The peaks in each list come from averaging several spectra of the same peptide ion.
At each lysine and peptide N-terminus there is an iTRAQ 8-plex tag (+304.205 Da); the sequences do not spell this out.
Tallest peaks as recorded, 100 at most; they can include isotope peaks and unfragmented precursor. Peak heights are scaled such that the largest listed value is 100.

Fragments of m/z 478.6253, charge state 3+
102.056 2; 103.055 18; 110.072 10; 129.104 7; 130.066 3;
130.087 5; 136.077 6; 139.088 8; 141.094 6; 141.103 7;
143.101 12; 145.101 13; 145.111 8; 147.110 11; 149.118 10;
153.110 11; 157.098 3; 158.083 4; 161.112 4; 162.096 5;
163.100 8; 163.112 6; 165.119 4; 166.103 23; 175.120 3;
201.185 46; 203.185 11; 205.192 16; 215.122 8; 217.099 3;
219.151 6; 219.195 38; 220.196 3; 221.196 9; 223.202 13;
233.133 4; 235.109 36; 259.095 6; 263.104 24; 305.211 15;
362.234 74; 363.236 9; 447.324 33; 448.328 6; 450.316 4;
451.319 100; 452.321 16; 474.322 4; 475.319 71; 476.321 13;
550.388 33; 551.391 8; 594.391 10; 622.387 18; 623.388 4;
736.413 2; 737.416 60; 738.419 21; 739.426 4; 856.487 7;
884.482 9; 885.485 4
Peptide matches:
#1 GLFN[+0.9840]FVK, confident, 99%
Mods: deamidation on N4; Formula: C55[13C]14H108N14[15N]2O16; Matched intensity: 61%; Bond coverage: 6 of 6; Protein's organism: Escherichia coli; Order not fixed by the main ion series: none
Matched peaks:
  235.109 FN[+0.9840]-CO internal
  263.104 FN[+0.9840] internal
  305.211 whole tag
  362.234 b1+
  363.236 b1+ isotope
  447.324 a2+
  448.328 a2+ isotope
  451.319 y1+
  452.321 y1+ isotope
  475.319 b2+
  476.321 b2+ isotope
  550.388 y2+
  551.391 y2+ isotope
  594.391 a3+
  622.387 b3+
  623.388 b3+ isotope
  737.416 b4+
  738.419 b4+ isotope
  739.426 b4+ 2nd isotope
  856.487 a5+
  884.482 b5+
  885.485 b5+ isotope

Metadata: In terms of species, the sample is from Escherichia coli. Precursors were fragmented using HCD.